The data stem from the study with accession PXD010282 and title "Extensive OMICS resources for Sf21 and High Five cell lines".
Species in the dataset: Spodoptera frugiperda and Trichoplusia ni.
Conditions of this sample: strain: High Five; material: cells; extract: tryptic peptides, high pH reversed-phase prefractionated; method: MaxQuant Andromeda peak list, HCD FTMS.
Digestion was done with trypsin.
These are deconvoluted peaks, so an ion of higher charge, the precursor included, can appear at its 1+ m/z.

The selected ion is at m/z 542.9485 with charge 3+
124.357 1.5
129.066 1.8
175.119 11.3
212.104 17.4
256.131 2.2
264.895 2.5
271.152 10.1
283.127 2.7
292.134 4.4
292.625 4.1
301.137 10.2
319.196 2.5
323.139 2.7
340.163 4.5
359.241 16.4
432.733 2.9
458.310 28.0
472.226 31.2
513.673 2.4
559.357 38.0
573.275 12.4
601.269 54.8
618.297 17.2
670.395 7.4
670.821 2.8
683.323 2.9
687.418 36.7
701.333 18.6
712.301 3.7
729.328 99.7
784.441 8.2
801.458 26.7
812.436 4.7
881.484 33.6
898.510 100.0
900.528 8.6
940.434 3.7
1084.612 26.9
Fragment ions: y1 +R = 175.119 | y3 +AL = 359.241 | y4 +V = 458.310 | y5 +T = 559.357 | y6 +Q = 687.418 | y7 +N = 801.458 | y8 +P = 898.510 | b2 +RN = 271.152 | b4 +SN = 472.226 | b5 +E = 601.269 | b5++ = 301.137 | b6 +Q = 729.328 | b8 +PN = 940.434 | y6-NH3 = 670.395 | y8-NH3 = 881.484 | b5-H2O++ = 292.134 | b5-NH3++ = 292.625 | b6-NH3 = 712.301 | a5 = 573.275 | a6 = 701.333 | int. PN = 212.104 | int. QPN = 340.163
Matches:
1. RNSNEQPNQTVALR (0.99)
Mods: none
Backbone bonds with an ion: 10 of 13
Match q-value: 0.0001
Measured neutral mass: 1625.824 Da
Order not fixed by the main ion series: R1-N2, S3-N4, A12-L13